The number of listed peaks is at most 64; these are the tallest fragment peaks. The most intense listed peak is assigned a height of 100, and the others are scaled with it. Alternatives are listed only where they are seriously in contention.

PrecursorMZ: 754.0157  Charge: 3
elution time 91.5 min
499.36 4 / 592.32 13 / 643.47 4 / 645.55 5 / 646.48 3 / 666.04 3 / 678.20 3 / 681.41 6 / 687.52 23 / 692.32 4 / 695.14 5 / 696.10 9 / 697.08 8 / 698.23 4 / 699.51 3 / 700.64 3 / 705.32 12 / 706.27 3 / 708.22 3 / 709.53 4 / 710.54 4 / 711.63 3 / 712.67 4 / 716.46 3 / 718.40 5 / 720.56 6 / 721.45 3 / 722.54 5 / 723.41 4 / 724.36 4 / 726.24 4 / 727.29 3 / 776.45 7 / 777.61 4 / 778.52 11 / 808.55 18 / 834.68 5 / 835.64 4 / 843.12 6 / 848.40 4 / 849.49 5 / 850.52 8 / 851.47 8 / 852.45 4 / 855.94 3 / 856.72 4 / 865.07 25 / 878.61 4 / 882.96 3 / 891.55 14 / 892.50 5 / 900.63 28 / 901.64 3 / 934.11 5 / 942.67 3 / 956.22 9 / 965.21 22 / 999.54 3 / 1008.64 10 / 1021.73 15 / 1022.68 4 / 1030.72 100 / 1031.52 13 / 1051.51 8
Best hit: TVMEALNTDLVC(+57.02)DAINTAMR plus a sodium ion in place of a proton (+21.982 Da), site not determined
Match probability: 90%
Neutral mass: 2259.025 Da
Interpreted peaks: 592.32 -> y5, 705.32 -> y6, 776.45 -> y7, 891.55 -> y8, 1051.51 -> y9, 808.55 -> y14(2+), 865.07 -> y15(2+), 900.63 -> y16(2+), 965.21 -> y17(2+), 1030.72 -> y18(2+), 778.52 -> b14(2+), 956.22 -> y17-H2O(2+), 1021.73 -> y18-H2O(2+), 706.27 -> y6 13C, 777.61 -> y7 13C, 892.50 -> y8 13C

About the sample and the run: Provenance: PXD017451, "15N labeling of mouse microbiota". The sample: organism: Mus musculus gut microbiota; material: stool; treatment: 15N-labelled diet; mixture: labelled sample plus unlabelled day 0 reference. The proteins were cleaved with trypsin. Instrument and fragmentation method: LTQ Orbitrap Elite, CID. Fragments were measured at unit resolution, so match them within 0.5 m/z.